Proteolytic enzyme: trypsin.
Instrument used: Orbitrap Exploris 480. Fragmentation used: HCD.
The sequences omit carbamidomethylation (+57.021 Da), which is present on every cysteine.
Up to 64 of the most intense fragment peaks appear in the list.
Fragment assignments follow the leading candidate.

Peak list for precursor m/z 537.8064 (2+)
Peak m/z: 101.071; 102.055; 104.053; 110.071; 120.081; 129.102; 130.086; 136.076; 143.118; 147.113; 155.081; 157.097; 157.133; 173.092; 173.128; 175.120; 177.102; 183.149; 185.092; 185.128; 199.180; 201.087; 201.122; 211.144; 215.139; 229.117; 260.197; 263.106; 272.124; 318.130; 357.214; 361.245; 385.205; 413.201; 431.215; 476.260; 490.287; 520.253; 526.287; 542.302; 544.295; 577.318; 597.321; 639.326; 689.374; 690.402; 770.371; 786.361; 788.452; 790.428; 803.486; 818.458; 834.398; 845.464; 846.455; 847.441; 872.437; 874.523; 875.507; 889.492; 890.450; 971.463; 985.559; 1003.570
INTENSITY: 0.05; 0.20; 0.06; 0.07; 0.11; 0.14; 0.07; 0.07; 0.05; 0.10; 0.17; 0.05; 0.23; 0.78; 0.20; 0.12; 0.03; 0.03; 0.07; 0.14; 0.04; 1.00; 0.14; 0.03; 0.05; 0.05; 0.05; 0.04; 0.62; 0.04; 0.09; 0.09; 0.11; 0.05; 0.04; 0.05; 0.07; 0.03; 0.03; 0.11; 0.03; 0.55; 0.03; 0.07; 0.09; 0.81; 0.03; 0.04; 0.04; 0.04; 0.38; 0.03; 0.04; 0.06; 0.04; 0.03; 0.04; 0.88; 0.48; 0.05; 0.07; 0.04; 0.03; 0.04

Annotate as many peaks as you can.
102.055 (immonium E); 129.102 (y1-H2O); 130.086 (y1-NH3); 147.113 (y1); 157.133 (int. AL-CO); 173.092 (a2); 173.128 (int. IS-CO); 185.128 (int. AL); 201.087 (b2); 201.122 (int. IS); 215.139 (int. TL); 260.197 (y2); 272.124 (b3); 318.130 (int. SET); 357.214 (a4); 361.245 (y3); 385.205 (b4); 431.215 (int. ISET); 490.287 (y4); 577.318 (y5); 690.402 (y6); 803.486 (y7); 874.523 (y8); 985.559 (y9-H2O); 1003.570 (y9)

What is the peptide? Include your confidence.
AEALISETLK, probability 99%

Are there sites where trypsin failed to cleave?
Zero.

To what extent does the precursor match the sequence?
m/z calculated: 537.8057. Resulting error: +1.3 ppm.

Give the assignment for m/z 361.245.
The annotation at m/z 361.245 is y3, which stands for the last 3 residues (TLK), charge 1+.

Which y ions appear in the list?
y1, y2, y3, y4, y5, y6, y7, y8 and y9.